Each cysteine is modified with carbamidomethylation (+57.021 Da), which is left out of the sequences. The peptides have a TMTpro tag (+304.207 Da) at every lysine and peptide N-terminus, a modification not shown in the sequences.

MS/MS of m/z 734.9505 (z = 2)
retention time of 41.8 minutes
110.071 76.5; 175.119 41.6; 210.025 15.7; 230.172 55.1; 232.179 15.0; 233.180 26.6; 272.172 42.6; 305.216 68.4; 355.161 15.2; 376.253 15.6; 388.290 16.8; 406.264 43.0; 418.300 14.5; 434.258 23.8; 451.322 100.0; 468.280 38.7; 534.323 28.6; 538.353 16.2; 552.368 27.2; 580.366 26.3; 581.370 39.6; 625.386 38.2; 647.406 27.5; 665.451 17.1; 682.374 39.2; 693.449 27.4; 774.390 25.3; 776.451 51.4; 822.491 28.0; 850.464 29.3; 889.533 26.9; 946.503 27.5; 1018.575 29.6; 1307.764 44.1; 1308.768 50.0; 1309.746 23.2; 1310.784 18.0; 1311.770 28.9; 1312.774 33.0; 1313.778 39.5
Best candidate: TQLELEK
Conf.: high
Modifications: only the fixed ones
Molecular formula: C53[13C]14H115N11[15N]4O20
Calculated mass: 1467.8794 Da
Precursor error: +4.8 ppm
Intensity explained: 34%
Organism: Homo sapiens
Residues the ladder does not order: none
Interpreted peaks:
- 305.22: cleaved tag
- 406.26: b1
- 451.32: y1
- 534.32: b2
- 580.37: y2
- 647.41: b3
- 693.45: y3
- 776.45: b4
- 822.49: y4
- 889.53: b5
- 1018.58: b6

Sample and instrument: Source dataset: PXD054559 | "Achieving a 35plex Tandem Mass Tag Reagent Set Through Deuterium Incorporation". The sample was obtained from Homo sapiens. The peptides result from digestion with trypsin. Fragmented by HCD.